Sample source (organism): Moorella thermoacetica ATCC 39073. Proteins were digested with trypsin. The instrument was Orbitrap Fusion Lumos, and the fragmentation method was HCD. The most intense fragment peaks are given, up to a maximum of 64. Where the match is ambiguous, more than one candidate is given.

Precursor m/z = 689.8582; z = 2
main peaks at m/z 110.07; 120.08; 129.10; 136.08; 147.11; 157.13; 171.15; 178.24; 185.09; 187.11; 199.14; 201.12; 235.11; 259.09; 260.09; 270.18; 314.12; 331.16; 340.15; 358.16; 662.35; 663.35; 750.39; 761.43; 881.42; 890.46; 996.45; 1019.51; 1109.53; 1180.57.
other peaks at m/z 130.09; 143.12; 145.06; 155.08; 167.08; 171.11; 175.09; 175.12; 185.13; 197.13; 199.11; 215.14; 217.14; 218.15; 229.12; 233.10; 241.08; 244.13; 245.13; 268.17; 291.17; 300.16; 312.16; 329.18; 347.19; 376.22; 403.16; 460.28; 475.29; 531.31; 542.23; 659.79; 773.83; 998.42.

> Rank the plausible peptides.
#1 VVALDMSGMVAGTK [99%]

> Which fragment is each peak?
- y1-H2O+, 129.10
- y1-NH3+, 130.09
- y1+, 147.11
- a2+, 171.15
- b2+, 199.14
- b3+, 270.18
- int(ALD), 300.16
- int(VAGT), 329.18
- y4+, 376.22
- y5+, 475.29
- y7+, 663.35
- y8+, 750.39
- y9+, 881.42
- y10+, 996.45
- y11+, 1109.53
- y12+, 1180.57
Apparently also in the isolation window: SGDVEEVMAIEAK, charge 2, m/z 689.33; its peaks: b2+ 145.06, y2+ 218.15, b3+ 260.09, y3+ 347.19, y4+ 460.28, y5+ 531.31, y6+ 662.35, y7+ 761.43, y9+ 1019.51